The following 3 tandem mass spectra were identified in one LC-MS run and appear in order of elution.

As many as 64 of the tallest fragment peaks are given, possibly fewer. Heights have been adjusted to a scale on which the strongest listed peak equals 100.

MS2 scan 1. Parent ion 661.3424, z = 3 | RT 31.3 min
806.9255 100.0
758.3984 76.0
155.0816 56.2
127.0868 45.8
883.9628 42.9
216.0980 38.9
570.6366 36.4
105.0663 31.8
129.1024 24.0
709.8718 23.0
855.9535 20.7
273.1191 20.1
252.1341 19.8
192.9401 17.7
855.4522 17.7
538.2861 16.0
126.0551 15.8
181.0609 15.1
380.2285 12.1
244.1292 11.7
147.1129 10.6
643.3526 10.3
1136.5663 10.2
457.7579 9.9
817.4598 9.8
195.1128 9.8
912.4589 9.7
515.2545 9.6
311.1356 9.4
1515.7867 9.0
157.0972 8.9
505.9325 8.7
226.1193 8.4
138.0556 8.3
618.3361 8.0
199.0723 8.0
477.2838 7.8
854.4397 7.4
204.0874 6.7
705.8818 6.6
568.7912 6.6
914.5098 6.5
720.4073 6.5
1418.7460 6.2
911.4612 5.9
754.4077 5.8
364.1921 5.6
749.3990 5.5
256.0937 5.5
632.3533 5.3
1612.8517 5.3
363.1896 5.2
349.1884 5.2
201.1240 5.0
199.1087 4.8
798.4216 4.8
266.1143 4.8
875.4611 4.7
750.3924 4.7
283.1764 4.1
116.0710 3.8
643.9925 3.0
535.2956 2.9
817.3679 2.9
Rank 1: SQGPPPPGKPQGPPPQGGSKS (probable, 90%)
Mods: none
Elemental formula: C86H136N26O28
Mass error: +1.8 ppm
Intensity explained: 66%
Annotated peaks: [(854.44, "y9"), (911.46, "y10"), (1136.57, "y12"), (568.79, "y12^2+"), (1418.75, "y15"), (709.87, "y15^2+"), (1515.79, "y16"), (758.40, "y16^2+"), (1612.85, "y17"), (806.93, "y17^2+"), (855.45, "y18^2+"), (570.64, "y18^3+"), (883.96, "y19^2+"), (216.10, "b2"), (273.12, "b3"), (749.40, "y16-18^2+"), (798.42, "y17-17^2+"), (875.46, "y19-17^2+"), (199.07, "b2-17"), (256.09, "b3-17"), (127.09, "int GP-28"), (155.08, "int GP"), (195.11, "int PP"), (226.12, "int PQ"), (252.13, "int GPP"), (283.18, "int PGK"), (349.19, "int GPPP"), (380.23, "int PPGK"), (477.28, "int PPPGK"), (855.95, "y18^2+ isotope")]

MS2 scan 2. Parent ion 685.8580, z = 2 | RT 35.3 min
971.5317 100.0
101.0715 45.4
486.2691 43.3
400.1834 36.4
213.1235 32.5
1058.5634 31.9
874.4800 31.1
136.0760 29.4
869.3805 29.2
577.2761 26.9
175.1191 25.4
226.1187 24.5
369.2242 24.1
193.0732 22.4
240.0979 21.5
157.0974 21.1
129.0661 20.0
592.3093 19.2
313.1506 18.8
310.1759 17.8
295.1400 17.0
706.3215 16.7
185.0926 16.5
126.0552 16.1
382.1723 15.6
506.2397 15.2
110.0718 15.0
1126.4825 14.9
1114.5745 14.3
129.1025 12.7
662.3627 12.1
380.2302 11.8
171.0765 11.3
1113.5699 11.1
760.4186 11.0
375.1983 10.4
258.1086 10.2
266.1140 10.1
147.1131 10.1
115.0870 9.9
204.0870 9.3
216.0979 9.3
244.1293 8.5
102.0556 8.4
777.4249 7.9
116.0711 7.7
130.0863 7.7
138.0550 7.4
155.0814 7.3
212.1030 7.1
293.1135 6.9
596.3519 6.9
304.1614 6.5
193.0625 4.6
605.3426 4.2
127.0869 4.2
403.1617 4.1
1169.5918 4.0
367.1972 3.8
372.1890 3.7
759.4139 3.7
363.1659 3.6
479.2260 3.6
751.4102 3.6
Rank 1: SPQSPPGKPQGPPP (confident, 99%)
Mods: none
Elemental formula: C61H95N17O19
Mass error: +1.8 ppm
Intensity explained: 52%
Source protein: Basic salivary proline-rich protein 1 (PRB1, P04280)
Annotated peaks: [(116.07, "y1"), (213.12, "y2"), (310.18, "y3"), (367.20, "y4"), (592.31, "y6"), (777.42, "y8"), (874.48, "y9"), (971.53, "y10"), (486.27, "y10^2+"), (1058.56, "y11"), (185.09, "b2"), (313.15, "b3"), (400.18, "b4"), (1169.59, "y12-17"), (295.14, "b3-18"), (382.17, "b4-18"), (479.23, "b5-18"), (157.10, "a2"), (372.19, "a4"), (127.09, "int PG-28"), (155.08, "int PG"), (216.10, "int QS"), (226.12, "int PQ"), (380.23, "int PPGK"), (605.34, "int PPGKPQ"), (101.07, "imm Q")]

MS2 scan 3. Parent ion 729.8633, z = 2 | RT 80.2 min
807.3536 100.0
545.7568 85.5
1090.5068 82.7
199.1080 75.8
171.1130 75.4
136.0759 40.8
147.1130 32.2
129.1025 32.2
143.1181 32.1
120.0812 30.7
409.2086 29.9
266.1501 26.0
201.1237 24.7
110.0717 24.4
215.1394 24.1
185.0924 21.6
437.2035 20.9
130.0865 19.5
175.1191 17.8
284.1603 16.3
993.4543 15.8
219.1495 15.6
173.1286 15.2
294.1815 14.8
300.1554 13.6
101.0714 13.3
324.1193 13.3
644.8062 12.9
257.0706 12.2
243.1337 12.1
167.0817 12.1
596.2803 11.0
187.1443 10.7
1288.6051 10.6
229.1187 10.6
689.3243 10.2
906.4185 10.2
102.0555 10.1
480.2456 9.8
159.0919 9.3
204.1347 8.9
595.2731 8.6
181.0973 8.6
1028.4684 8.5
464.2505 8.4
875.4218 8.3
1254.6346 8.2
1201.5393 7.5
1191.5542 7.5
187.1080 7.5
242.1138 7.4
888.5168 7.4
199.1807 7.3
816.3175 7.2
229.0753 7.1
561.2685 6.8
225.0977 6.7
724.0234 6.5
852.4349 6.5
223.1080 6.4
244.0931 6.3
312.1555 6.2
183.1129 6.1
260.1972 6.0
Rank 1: AVPTPSVPDDFADK (probable, 90%)
Mods: none
Elemental formula: C65H99N15O23
Mass error: +5.6 ppm
Intensity explained: 61%
Source protein: Uncharacterized protein C6orf132 (C6orf132, Q5T0Z8)
Annotated peaks: [(147.11, "y1"), (480.25, "y4"), (595.27, "y5"), (807.35, "y7"), (906.42, "y8"), (993.45, "y9"), (1090.51, "y10"), (545.76, "y10^2+"), (1191.55, "y11"), (596.28, "y11^2+"), (1288.61, "y12"), (644.81, "y12^2+"), (171.11, "b2"), (129.10, "y1-18"), (130.09, "y1-17"), (143.12, "a2"), (167.08, "int PS-18"), (181.10, "int PT-18"), (185.09, "int PS"), (187.11, "int SV"), (199.11, "int PT"), (266.15, "int PSV-18"), (284.16, "int PSV"), (312.16, "int VPD"), (120.08, "imm F")]

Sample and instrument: The sample was obtained from Homo sapiens. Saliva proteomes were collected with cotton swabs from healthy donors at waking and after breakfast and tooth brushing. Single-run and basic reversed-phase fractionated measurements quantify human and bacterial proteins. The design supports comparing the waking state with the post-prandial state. Sample details: material: saliva; clinical group: healthy; fraction: 1. MS/MS fragmentation: HCD.